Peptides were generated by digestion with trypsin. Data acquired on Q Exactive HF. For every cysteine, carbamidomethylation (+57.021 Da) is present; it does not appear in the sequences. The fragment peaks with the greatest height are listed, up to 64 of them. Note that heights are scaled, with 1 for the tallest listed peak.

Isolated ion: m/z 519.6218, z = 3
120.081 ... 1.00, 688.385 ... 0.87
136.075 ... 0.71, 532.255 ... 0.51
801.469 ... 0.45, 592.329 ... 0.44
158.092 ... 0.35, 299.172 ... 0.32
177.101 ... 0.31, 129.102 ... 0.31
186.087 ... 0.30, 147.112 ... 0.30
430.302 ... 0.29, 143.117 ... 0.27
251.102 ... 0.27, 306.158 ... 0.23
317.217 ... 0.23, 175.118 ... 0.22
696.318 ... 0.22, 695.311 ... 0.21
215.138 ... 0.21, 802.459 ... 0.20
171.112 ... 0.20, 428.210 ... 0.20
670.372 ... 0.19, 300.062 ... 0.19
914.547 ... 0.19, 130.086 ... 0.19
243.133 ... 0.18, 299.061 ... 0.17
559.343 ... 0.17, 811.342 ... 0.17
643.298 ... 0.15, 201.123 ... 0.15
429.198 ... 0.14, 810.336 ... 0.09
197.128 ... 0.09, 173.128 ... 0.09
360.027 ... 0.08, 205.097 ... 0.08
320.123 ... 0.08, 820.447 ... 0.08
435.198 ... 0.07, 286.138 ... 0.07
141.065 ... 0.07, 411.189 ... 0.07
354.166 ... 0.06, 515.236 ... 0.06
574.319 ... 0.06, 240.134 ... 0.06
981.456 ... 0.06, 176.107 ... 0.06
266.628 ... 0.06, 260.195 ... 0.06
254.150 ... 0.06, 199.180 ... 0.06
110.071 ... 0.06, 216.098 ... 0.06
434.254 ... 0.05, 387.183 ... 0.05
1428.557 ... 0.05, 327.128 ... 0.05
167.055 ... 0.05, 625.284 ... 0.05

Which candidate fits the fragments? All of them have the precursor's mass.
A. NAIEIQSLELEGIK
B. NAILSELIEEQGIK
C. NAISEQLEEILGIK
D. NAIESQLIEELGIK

NAIESQLIEELGIK, candidate D. Count of matched b and y ions: 9 for A, 6 for B, 10 for C and 12 for D.

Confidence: near certain
Assigned peaks: 129.10 [y1-18], 130.09 [y1-17], 147.11 [y1], 158.09 [a2], 186.09 [b2], 260.20 [y2], 299.17 [b3], 317.22 [y3], 411.19 [b4-17], 428.21 [b4], 429.20 [internal EELG], 430.30 [y4], 559.34 [y5], 625.28 [b6-18], 643.30 [b6], 670.37 [y6-18], 688.39 [y6], 801.47 [y7], 914.55 [y8]
Another precursor seems to contribute: GFLSGLGIDYPEMR, charge 3, m/z 518.93; its peaks: 175.12 [y1], 205.10 [b2], 306.16 [y2], 435.20 [y3], 532.26 [y4], 695.31 [y5], 810.34 [y6]